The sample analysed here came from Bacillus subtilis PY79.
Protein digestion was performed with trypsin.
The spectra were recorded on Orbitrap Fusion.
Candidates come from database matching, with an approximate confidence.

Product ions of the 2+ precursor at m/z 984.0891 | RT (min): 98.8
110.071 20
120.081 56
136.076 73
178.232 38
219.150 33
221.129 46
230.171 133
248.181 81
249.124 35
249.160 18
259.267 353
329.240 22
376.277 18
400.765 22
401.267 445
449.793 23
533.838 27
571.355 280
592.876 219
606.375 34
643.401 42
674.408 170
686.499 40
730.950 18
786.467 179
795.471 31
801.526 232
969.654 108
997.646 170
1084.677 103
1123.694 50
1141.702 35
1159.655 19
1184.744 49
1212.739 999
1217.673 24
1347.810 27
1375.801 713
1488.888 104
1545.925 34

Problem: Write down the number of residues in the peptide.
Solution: Residues: 14.

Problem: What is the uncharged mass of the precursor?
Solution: Computed: 1966.164 Da. Method: (m/z − 1.00728) × 2.

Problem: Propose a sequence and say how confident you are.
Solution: [+229.1629]-VK[+229.1629]DPVSGAYITFVI (0.99)

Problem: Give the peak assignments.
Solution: b1 329.240; b2 686.499; b3 801.526; b5 997.646; b6 1084.677; b7 1141.702; b7 2+ 571.355; b8 1212.739; b9 1375.801; b10 1488.888; b11 2+ 795.471; b7-H2O 1123.694; b11-H2O 2+ 786.467; a5 969.654; a8 1184.744; a9 1347.810; TF-CO internal 221.129; TF internal 249.124; immonium F 120.081; immonium Y 136.076; whole tag 230.171